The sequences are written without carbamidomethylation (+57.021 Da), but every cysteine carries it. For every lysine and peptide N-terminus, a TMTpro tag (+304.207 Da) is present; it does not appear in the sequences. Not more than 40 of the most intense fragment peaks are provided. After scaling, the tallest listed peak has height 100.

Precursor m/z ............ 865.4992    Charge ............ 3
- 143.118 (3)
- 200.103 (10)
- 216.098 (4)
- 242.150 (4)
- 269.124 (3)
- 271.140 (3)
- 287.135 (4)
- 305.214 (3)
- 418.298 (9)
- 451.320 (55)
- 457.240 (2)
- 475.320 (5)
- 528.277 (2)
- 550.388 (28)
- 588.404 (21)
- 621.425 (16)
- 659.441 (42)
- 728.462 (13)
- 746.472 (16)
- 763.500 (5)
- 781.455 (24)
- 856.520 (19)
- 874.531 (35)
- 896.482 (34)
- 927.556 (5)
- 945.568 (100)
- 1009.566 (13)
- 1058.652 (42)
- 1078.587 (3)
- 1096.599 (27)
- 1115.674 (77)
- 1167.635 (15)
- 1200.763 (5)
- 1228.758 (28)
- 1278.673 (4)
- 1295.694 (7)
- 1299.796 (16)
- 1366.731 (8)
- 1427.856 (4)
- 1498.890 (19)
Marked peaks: 945.568 b7, 1115.674 b9, 451.320 y1, 1058.652 b8, 659.441 b4, 874.531 b6, 896.482 y5, 550.388 y2, 1228.758 b10, 1096.599 y7, 781.455 y4, 588.404 b3, 1498.890 b13, 856.520 b6-H2O, 621.425 y3, 746.472 b5, 1299.796 b11, 1167.635 y8, 728.462 b5-H2O, 1009.566 y6, 200.103 internal QA, 418.298 b1, 1366.731 y10, 1295.694 y9, 475.320 b2, 927.556 b7-H2O, 1200.763 a10, 1278.673 y9-NH3, 287.135 internal ASQ, 216.098 internal SQ, 242.150 internal GIA, 1427.856 b12, 271.140 internal AQA, 269.124 internal ASQ-H2O, 305.214 whole tag, 1078.587 y7-H2O
Possible peptides:
- IGIASQALGIAQASLDCAVK [very strong, 99%]
Modifications: only the fixed ones
Calculated monoisotopic mass: 2593.4759 Da
Precursor mass error: -0.0 ppm
Backbone bonds with an ion: 19 of 19
Taxon: Rattus norvegicus
Residues the ladder does not order: none

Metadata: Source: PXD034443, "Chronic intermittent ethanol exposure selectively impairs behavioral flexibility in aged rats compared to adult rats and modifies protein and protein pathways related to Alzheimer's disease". The sample was prepared from Rattus norvegicus. Sample details: material: hippocampus; time: young adult (8 weeks old at start); tmt mix: ethanol gavage and water gavage rats; fraction: 18. Protein cleavage by trypsin. Recorded on Q Exactive HF.